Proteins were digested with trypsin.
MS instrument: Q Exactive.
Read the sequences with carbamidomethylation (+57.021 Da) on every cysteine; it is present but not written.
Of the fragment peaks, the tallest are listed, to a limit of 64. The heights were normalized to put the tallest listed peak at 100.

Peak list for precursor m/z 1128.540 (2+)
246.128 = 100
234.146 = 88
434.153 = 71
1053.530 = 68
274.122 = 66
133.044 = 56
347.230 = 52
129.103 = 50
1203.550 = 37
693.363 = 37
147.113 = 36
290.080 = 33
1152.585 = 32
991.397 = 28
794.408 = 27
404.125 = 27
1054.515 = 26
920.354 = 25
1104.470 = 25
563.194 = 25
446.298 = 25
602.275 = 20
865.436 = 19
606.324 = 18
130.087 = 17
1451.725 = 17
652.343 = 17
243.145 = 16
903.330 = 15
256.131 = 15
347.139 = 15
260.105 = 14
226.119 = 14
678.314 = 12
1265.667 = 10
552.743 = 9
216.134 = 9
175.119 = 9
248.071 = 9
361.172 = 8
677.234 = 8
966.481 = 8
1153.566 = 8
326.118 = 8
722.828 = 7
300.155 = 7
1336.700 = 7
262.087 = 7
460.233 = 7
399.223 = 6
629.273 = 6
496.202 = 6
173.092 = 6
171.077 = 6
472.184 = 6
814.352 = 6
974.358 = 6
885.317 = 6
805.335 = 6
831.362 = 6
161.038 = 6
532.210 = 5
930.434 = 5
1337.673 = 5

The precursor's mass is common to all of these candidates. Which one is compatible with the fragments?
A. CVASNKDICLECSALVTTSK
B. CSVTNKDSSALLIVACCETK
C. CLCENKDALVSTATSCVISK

C, CLCENKDALVSTATSCVISK. Matching b and y ions: 5 for A, 5 for B and 24 for C.

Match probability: 0.99
Peak annotations: [(129.10, "y1-18"), (130.09, "y1-17"), (133.04, "a1"), (147.11, "y1"), (173.09, "internal-TA"), (216.13, "y2-18"), (234.15, "y2"), (243.15, "internal-NK"), (246.13, "a2"), (248.07, "internal-SC"), (260.11, "internal-CV"), (262.09, "internal-CE-28"), (274.12, "b2"), (290.08, "internal-CE"), (300.16, "internal-DAL"), (347.14, "internal-SCV"), (347.23, "y3"), (361.17, "internal-STAT"), (399.22, "internal-DALV"), (404.13, "internal-CEN"), (434.15, "b3"), (446.30, "y4"), (563.19, "b4"), (602.28, "b10^2+"), (606.32, "y5"), (677.23, "b5"), (693.36, "y6"), (722.83, "b13-18^2+"), (794.41, "y7"), (805.34, "b6"), (865.44, "y8"), (903.33, "b7-17"), (920.35, "b7"), (966.48, "y9"), (974.36, "b8-17"), (991.40, "b8"), (1053.53, "y10"), (1104.47, "b9"), (1152.59, "y11"), (1203.55, "b10"), (1265.67, "y12"), (1336.70, "y13"), (1451.73, "y14")]